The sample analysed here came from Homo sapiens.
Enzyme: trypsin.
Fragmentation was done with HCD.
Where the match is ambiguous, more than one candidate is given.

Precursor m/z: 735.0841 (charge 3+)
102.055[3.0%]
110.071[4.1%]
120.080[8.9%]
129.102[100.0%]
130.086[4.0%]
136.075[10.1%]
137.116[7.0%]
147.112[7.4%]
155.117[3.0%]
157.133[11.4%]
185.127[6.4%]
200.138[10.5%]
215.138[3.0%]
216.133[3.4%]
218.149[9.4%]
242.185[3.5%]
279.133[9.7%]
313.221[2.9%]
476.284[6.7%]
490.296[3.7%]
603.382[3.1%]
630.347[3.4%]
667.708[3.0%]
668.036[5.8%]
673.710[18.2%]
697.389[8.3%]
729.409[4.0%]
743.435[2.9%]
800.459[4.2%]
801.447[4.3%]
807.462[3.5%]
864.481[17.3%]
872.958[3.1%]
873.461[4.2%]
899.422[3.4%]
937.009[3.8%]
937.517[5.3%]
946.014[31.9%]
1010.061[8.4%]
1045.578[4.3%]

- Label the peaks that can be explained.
  y1 (147.112) | y2 (218.149) | y5 (490.296) | y6 (603.382) | y11^2+ (630.347) | y13^2+ (743.435) | y14^2+ (807.462) | y15^2+ (864.481) | y16^2+ (946.014) | y17^2+ (1010.061) | y17^3+ (673.710) | y18^2+ (1045.578) | y18^3+ (697.389) | b2 (185.127) | b3 (313.221) | b4 (476.284) | y1-H2O (129.102) | y1-NH3 (130.086) | y2-H2O (200.138) | y16-H2O^2+ (937.009) | a2 (157.133) | prec-NH3^3+ (729.409) | SK internal (216.133) | immonium E (102.055) | immonium Y (136.075) | y16-H2O^2+ 13C (937.517)

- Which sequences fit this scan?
  LAKYNQLLRIEEELGSKAK (prob. 99%)